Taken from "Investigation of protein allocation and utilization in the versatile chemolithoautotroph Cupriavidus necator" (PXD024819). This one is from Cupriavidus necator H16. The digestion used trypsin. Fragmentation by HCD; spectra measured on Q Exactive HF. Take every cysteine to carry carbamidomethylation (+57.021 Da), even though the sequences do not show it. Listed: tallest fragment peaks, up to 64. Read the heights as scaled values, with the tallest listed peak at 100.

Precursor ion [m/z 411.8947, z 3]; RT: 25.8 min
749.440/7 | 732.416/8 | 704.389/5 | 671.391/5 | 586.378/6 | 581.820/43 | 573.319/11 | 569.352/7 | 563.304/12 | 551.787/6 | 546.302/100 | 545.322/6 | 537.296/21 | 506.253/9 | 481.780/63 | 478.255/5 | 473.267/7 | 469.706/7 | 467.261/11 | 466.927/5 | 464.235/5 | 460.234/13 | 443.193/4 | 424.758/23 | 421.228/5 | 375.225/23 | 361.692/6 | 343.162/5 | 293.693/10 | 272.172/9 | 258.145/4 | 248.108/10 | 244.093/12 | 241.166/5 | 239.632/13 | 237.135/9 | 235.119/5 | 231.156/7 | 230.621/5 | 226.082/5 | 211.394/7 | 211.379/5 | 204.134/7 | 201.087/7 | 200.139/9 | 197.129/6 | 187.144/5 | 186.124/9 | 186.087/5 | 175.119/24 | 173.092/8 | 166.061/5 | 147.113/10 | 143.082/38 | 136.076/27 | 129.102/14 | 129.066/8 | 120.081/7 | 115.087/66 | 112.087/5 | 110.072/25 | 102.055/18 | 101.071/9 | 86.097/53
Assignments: 546.302 -> y9++, 115.087 -> a2, 481.780 -> y8++, 86.097 -> immonium L/I, 581.820 -> y10++, 143.082 -> b2, 136.076 -> immonium Y, 175.119 -> y1, 375.225 -> y6++, 424.758 -> y7++, 537.296 -> y9-H2O++, 102.055 -> immonium E, 244.093 -> int EN, 293.693 -> y5++, 732.416 -> y6-NH3, 173.092 -> int AE-CO, 473.267 -> y8-NH3++, 569.352 -> y5-NH3, 749.440 -> y6, 201.087 -> int AE, 586.378 -> y5, 112.087 -> immonium R-NH3, 226.082 -> int EN-H2O, 343.162 -> int ENV
Peptide candidates:
  AAENVYAAIRR [confident]
Formula: C53H88N18O16 | Monoisotopic mass: 1232.6626 Da | Error: -0.2 ppm | Cleavages seen: 7 of 10 | Protein: 2-methylisocitrate lyase (prpB, Q0KAG5) | Observed mass: 1232.662 Da | Order not fixed by the main ion series: A7-R10